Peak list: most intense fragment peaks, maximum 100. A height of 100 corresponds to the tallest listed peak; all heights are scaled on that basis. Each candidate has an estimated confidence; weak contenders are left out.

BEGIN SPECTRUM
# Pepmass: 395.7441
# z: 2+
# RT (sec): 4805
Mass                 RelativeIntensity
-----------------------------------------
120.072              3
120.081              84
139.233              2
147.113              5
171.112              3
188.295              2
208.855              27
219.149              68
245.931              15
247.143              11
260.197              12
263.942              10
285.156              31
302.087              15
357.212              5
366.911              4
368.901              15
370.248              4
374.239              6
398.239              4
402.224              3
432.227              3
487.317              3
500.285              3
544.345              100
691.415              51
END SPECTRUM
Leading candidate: VFGLNLK 0.80 / VFGINLK 0.20
Observed mass: 789.474 Da
Peaks accounted for for the first candidate:
imm. F	120.08
y1	147.11
int. GL	171.11
a2	219.15
b2	247.14
y2	260.20
int. GLN	285.16
y3-NH3	357.21
y3	374.24
int. GLNL	398.24
int. FGLN	432.23
y5	544.35
y6	691.42

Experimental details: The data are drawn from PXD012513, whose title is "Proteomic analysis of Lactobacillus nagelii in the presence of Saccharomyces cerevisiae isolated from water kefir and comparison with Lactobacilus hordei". Proteins were subjected to digestion with trypsin. Acquisition: HCD on Q Exactive HF.